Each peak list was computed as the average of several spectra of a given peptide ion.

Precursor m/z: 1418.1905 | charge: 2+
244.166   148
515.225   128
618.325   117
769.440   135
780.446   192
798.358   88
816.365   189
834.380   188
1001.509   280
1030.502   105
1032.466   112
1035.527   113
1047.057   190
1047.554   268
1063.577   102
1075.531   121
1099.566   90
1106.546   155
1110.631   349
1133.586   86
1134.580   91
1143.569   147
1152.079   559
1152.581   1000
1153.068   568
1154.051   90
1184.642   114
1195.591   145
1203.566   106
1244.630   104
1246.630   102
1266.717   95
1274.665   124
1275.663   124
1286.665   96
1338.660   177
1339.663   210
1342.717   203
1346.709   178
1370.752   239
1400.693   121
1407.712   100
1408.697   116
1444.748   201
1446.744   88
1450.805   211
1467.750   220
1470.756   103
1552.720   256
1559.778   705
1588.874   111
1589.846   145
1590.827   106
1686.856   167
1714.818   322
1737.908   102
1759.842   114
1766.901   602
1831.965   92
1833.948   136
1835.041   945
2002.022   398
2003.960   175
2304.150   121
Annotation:
ion	m/z
y2 +PK	244.166
y7	780.446
y11	1184.642
y13 +GT	1342.717
y14 +Q	1470.756
y16 +SE	1686.856
y17 +F	1833.948
y19 +PA	2002.022
y19++	1001.509
y22++ +PGF	1152.079
y23++ +S	1195.591
b8	834.380
y22-NH3++	1143.569
b5-H2O	515.225
b8-H2O	816.365
y22++ M+1	1152.581
y22++ M+2	1153.068
Likeliest peptide: ASWTSPGFPAFSEQGTGTFVSHAQLPK
Reliability: 90%
Modified residues: none | Chemical formula: C130H187N33O39 | Monoisotopic mass: 2834.3664 Da | Bonds covered: 10 of 26 | Protein's organism: Escherichia coli | Stretches of unproven order: A1-T4, P6-F8, P9-A10, S12-E13, G15-T16, G17-V20, S21-L25, P26-K27

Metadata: In terms of species, the sample is from Escherichia coli. Fragmentation mode: HCD.